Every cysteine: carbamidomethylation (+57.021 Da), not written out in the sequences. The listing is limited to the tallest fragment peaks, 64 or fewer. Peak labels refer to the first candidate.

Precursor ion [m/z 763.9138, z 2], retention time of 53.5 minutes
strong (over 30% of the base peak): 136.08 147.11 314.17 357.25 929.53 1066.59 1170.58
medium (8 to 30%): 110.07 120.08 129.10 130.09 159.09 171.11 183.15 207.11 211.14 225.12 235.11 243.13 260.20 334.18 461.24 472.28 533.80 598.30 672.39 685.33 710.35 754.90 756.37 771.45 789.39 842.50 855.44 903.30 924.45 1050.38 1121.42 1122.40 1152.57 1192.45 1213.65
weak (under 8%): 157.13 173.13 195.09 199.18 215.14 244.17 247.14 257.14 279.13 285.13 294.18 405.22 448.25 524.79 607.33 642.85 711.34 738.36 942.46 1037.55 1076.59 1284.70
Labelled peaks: 147.11 y1 +K; 260.20 y2 +I; 357.25 y3 +P; 472.28 y4 +D; 672.39 y6 +SL; 771.45 y7 +V; 842.50 y8 +A; 929.53 y9 +S; 1066.59 y10 +H; 533.80 y10²⁺; 1213.65 y11 +F; 607.33 y11²⁺; 1284.70 y12 +A; 642.85 y12²⁺; 243.13 b2 +(ac)-SI; 314.17 b3 +A; 461.24 b4 +F; 598.30 b5 +H; 685.33 b6 +S; 756.37 b7 +A; 855.44 b8 +V; 942.46 b9 +S; 1170.58 b11 +LD; 129.10 y1-H2O; 130.09 y1-NH3; 524.79 y10-H2O²⁺; 225.12 b2-H2O; 738.36 b7-H2O; 924.45 b9-H2O; 1037.55 b10-H2O; 1152.57 b11-H2O; 215.14 a2; 754.90 prec-H2O²⁺; 171.11 internal-AV; 183.15 internal-PI-CO; 211.14 internal-PI; 257.14 internal-FH-CO; 285.13 internal-FH; 110.07 imm. H; 120.08 imm. F
ID: (ac)-SIAFHSAVSLDPIK [0.99]
PTMs: acetylation on the N-terminus | Chemical formula: C70H111N17O21 | Theoretical neutral mass: 1525.8140 Da | Mass error: -0.7 ppm | Backbone bonds with an ion: 12 of 13 | Organism: Homo sapiens | Residues the ladder does not order: S1-I2

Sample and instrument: Taxon: Homo sapiens. For digestion, trypsin was used. Fragmentation: HCD.